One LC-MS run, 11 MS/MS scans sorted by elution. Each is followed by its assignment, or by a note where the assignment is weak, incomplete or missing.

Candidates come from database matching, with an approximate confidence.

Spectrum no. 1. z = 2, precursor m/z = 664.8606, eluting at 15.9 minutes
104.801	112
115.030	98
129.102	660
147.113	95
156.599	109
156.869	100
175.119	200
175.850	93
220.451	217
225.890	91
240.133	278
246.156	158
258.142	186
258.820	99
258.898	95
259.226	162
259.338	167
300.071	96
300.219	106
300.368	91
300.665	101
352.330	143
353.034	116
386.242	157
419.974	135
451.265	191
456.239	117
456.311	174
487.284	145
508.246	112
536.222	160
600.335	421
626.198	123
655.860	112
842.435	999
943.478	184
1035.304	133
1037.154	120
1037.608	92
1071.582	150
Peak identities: 842.435 = y8+ | 240.133 = b2-H2O+ | 175.119 = y1+ | 258.142 = b2+ | 943.478 = y9+ | 246.156 = y2+ | 386.242 = b3+ | 1071.582 = y10+ | 487.284 = b4+ | 655.860 = p-H2O++
Putative peptide: KEKTPATTPEAR
P(correct): 90%
Other candidates: none

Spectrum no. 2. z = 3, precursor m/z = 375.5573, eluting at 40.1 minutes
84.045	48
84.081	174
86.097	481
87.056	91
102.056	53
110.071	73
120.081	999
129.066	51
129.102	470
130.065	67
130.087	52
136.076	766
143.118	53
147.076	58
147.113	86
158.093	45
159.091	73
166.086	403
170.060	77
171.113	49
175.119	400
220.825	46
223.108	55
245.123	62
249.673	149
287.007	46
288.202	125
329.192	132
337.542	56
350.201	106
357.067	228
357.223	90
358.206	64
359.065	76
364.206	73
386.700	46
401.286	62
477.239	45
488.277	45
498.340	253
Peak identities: 86.097 = imm(L/I) | 175.119 = y1+ | 498.340 = y4+ | 84.081 = imm(K-NH3) | 249.673 = y4++ | 288.202 = y2+ | 87.056 = a1+ | 159.091 = imm(W) | 401.286 = y3+ | 337.542 = y8+++ | 158.093 = y1-NH3+
Putative peptide: NPTWKPLIR
P(correct): 99%
Other candidates: none

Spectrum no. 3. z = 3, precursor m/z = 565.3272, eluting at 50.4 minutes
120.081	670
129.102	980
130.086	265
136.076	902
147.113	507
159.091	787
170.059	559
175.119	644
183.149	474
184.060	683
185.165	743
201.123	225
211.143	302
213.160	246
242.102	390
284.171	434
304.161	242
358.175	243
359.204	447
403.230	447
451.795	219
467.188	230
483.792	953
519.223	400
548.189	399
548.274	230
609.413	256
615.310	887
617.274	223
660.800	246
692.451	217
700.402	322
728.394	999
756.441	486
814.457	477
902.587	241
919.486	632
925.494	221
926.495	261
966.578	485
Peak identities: 728.394 = b8+ | 129.102 = y1-H2O+ | 483.792 = y8++ | 615.310 = b7+ | 147.113 = y1+ | 756.441 = y6+ | 966.578 = y8+ | 284.171 = y2+ | 700.402 = a8+ | 130.086 = y1-NH3+ | 609.413 = y5+ | 902.587 = y8-CH4SO+ | 451.795 = y8-CH4SO++
Putative peptide: KEAAASGLPLM(+15.99)VIIHK
P(correct): 90%
Other candidates: none

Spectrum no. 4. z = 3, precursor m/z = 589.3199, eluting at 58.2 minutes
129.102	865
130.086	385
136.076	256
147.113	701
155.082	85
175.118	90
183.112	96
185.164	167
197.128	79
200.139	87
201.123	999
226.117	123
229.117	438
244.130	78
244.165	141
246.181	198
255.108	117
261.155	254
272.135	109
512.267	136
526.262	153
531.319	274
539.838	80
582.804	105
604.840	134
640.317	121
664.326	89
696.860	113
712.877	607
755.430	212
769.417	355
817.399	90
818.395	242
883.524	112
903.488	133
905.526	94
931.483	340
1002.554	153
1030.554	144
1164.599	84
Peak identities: 201.123 = a2+ | 129.102 = y1-H2O+ | 147.113 = y1+ | 712.877 = y12++ | 229.117 = b2+ | 130.086 = y1-NH3+ | 769.417 = y13++ | 261.155 = y2+ | 244.165 = y4++ | 604.840 = y10++ | 640.317 = b11++ | 696.860 = b12++ | 244.130 = y2-NH3+
Putative peptide: DLISEHRGLEELINK
P(correct): 99%
Other candidates: none

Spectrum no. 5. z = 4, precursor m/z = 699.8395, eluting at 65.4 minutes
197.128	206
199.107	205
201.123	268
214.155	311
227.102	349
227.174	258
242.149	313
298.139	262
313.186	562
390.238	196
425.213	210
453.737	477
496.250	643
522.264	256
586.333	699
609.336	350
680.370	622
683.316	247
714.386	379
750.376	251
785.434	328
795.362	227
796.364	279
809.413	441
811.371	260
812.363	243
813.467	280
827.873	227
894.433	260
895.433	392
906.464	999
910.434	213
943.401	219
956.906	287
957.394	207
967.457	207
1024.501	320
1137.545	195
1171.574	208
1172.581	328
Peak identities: 201.123 = a2+ | 811.371 = b7-H2O+ | 683.316 = y5+ | 812.363 = y6+ | 827.873 = y13++ | 943.401 = y7+ | 910.434 = b8-H2O+
Putative peptide: EVTSHFQVTLNDIQLQMEQHNER
P(correct): 60%
Other candidates: none
Apparently also in the isolation window: ILYIVASDPYSR (2+, m/z 698.88): 227.174 = b2+ | 390.238 = b3+ | 425.213 = y3+ | 522.264 = y4+ | 795.362 = y7+ | 894.433 = y8+

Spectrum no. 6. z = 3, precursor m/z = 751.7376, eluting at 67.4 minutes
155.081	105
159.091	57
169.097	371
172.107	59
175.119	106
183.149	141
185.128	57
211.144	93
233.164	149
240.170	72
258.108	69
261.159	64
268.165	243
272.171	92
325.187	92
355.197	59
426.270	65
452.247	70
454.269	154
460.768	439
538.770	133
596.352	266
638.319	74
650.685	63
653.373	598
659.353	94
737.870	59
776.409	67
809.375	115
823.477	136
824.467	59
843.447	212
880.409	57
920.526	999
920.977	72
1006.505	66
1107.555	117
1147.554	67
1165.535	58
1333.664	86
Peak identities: 920.526 = y9+ | 653.373 = y6+ | 460.768 = y9++ | 169.097 = b2-H2O+ | 596.352 = y5+ | 268.165 = internal PGL | 454.269 = b5+ | 183.149 = internal LP-CO | 823.477 = y8+ | 175.119 = y1+ | 155.081 = internal PG | 211.144 = internal LP | 272.171 = y2+ | 325.187 = internal PNL | 1333.664 = b14+ | 452.247 = internal PGLPS | 426.270 = a5+ | 355.197 = internal SPGL
Putative peptide: VSPGLPSPNLENGAPAVGPVQPR
P(correct): 90%
Other candidates: none

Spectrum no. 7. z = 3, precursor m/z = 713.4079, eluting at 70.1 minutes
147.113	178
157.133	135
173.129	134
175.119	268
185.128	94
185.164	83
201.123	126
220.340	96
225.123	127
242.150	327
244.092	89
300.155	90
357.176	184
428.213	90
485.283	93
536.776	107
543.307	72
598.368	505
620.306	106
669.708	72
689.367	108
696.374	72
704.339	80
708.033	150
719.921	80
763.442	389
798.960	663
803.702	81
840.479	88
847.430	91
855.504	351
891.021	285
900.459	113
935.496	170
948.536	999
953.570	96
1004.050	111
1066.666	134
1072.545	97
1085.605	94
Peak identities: 948.536 = y18++ | 798.960 = y15++ | 763.442 = y14++ | 855.504 = y16++ | 242.150 = b2+ | 891.021 = y17++ | 175.119 = y1+ | 357.176 = b3+ | 157.133 = internal AL-CO | 173.129 = internal SI-CO | 225.123 = b2-NH3+ | 201.123 = internal SI | 1004.050 = y19-NH3++ | 185.128 = internal AL | 300.155 = internal DAL | 428.213 = b4+ | 244.092 = internal QD | 719.921 = y13++
Putative peptide: LQDALASNAGLTQSIPILRR at M+1
P(correct): 90%
Other candidates: none

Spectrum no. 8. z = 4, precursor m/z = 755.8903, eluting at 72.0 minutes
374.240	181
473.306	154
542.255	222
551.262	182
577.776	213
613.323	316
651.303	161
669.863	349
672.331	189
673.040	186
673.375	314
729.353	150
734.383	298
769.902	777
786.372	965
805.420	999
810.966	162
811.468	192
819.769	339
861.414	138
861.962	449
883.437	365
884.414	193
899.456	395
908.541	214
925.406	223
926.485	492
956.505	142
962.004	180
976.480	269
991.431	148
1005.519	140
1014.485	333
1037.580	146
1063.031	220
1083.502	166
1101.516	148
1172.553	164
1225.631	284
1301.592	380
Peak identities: 883.437 = y16++ | 976.480 = y17++ | 956.505 = b9+
Putative peptide: ALKENITDAIWGSESNYEAIKEGVNIR
P(correct): 60%
Other candidates: none
Apparently also in the isolation window: RLEASDGGLDSAELAAELGMEHQAVVGAVK (4+, m/z 756.63): 374.240 = y4+ | 473.306 = y5+ | 672.331 = b6+ | 729.353 = b7+ | 786.372 = b8+ | 899.456 = b9+ | 1014.485 = b10+ | 1037.580 = y10+ | 1101.516 = b11+ | 1172.553 = b12+ | 1225.631 = y12+ | 1301.592 = b13+

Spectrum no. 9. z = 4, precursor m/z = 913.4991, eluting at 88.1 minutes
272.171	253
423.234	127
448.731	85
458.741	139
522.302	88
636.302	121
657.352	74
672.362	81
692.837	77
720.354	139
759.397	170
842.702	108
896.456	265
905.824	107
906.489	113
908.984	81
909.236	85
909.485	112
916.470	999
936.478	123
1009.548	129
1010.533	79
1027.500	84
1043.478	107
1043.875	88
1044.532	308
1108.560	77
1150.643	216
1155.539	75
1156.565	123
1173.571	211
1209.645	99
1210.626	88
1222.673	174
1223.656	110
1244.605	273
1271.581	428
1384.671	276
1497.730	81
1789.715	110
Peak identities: 896.456 = y8+ | 272.171 = y2+ | 759.397 = y7+ | 1009.548 = y9+ | 423.234 = b4+ | 936.478 = b9+ | 906.489 = b17-H2O++ | 909.485 = p-NH3++++ isotope | 905.824 = y25+++ | 1209.645 = y11+ | 522.302 = b5+ | 1043.875 = y29+++ | 909.236 = p-NH3++++ | 448.731 = y8++ | 672.362 = y6+ | 908.984 = p-H2O++++ | 1108.560 = b21++
Putative peptide: VSVHVIEGDHRTLLEGSGLESIISIIHSSLAEPR
P(correct): 90%
Other candidates: none

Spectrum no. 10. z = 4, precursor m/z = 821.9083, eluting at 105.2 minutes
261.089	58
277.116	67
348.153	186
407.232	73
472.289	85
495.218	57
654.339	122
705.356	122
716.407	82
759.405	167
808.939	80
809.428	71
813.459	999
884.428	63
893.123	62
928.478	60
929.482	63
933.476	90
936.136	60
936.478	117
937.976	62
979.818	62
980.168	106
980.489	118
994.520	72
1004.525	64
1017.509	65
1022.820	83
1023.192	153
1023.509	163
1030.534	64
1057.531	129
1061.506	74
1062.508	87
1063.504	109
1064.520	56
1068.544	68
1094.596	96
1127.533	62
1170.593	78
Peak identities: 813.459 = y7+ | 348.153 = b3+ | 759.405 = y13++ | 1057.531 = y9+ | 654.339 = y11++ | 705.356 = internal PIHIED | 980.489 = b17-H2O++ | 936.478 = y24+++ isotope | 472.289 = y4+ | 1022.820 = y26+++ | 716.407 = y6+ | 808.939 = y14++ | 1170.593 = y10+ | 407.232 = y7++ | 994.520 = y17++ | 277.116 = internal FE | 929.482 = y16-NH3++ | 884.428 = b15++ | 937.976 = y16++ | 893.123 = y23+++ | 979.818 = y25+++ | 928.478 = y8+ | 936.136 = y24+++ | 261.089 = internal EM | 495.218 = internal HIED
Putative peptide: AFEMEFDLDKALEEVPIHIEDPPFPSLR
P(correct): 99%
Other candidates: none

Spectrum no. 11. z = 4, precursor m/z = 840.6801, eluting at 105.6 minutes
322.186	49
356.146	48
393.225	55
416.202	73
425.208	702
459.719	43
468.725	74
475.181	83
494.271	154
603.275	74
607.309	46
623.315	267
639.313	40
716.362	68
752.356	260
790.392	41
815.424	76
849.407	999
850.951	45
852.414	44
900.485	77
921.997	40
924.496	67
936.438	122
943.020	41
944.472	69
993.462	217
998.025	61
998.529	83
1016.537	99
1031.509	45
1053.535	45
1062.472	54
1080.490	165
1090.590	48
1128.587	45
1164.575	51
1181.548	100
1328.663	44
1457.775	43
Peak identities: 849.407 = y7+ | 425.208 = y7++ | 623.315 = y5+ | 752.356 = y6+ | 993.462 = y9+ | 1080.490 = y10+ | 494.271 = y4+ | 936.438 = y8+ | 1181.548 = y11+ | 1016.537 = b18++ | 475.181 = internal PDFD | 900.485 = b8+ | 603.275 = internal PDFDK | 468.725 = y8++ | 416.202 = y7-H2O++ | 716.362 = internal PDFDKI | 393.225 = y3+ | 1062.472 = y10-H2O+ | 322.186 = y2+ | 356.146 = internal PEE | 1128.587 = b10+ | 459.719 = y8-H2O++ | 943.020 = b17++
Putative peptide: LAPDFDKIVESLSLLKDFFTSGSPEETAFR
P(correct): 90%
Other candidates: none

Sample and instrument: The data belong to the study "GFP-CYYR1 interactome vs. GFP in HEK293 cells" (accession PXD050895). Sample species: Homo sapiens. Sample conditions: strain: HEK293; material: cell lysate; extract: GFP-Trap affinity pull-down. Enzyme: trypsin. Run on Q Exactive HF-X, fragmented with HCD.